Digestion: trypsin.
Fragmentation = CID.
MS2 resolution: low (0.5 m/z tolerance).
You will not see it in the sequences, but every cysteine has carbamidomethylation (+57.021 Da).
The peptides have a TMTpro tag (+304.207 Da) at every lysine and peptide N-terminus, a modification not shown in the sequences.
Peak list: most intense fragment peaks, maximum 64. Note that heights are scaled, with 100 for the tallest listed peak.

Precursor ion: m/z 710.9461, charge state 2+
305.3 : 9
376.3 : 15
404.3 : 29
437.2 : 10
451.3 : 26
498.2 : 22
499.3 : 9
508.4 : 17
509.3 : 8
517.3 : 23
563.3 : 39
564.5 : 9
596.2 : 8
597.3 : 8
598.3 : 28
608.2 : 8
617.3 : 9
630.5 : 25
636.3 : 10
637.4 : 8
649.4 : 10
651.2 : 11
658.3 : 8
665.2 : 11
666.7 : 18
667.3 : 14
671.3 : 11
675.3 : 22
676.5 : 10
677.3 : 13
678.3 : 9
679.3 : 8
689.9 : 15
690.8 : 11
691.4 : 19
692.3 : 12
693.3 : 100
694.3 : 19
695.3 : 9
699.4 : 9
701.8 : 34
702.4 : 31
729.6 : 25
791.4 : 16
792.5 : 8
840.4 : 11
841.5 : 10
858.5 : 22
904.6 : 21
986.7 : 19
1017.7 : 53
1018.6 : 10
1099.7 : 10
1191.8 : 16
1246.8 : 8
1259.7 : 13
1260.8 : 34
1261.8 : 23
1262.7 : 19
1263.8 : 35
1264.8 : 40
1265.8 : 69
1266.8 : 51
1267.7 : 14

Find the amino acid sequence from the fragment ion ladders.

Charge 2+ and m/z 710.9461 put the neutral mass of the precursor at 1419.878 Da.

From the C-terminus, the y series, with water plus one proton (19.018) as its origin:
y? 563.3: +544.3 = a gap, not read here
y? 791.4: +228.1 = possibly D + L/I, or E + V, or M + P, or N + N (order not shown)
y? 904.6: +113.2 = L/I
y? 1017.7: +113.1 = L/I
Beyond the last y ion, up to the whole peptide (MH+): 403.2 = V with the terminal +304.21

The b ladder begins at 1.007 (a proton) and is read from the N-terminus:
b1 404.3: +403.3 = V with the terminal +304.21
b2 517.3: +113.0 = L/I
b3 630.5: +113.2 = L/I
b4 729.6: +99.1 = V
b5 858.5: +128.9 = E
b6 986.7: +128.2 = Q
b7 1099.7: +113.0 = L/I
b8 1246.8: +147.1 = F
MH+ minus water minus the last b ion: 156.1 = R

Assigned peptide VLLVEQLFR, theoretical mass 1419.877 Da. The steps do not tell L from I, so the letters chosen there are not shown by the ladders.

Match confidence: very high, 99%
Fragment matches:
* 1017.7 = y8
* 563.3 = y4
* 701.8 = p-H2O++
* 404.3 = b1
* 630.5 = b3
* 729.6 = b4
* 517.3 = b2
* 858.5 = b5
* 904.6 = y7
* 986.7 = b6
* 791.4 = y6
* 376.3 = a1
* 1099.7 = b7
* 1018.6 = y8 iso1
* 564.5 = y4 iso1
* 1246.8 = b8
* 792.5 = y6 iso1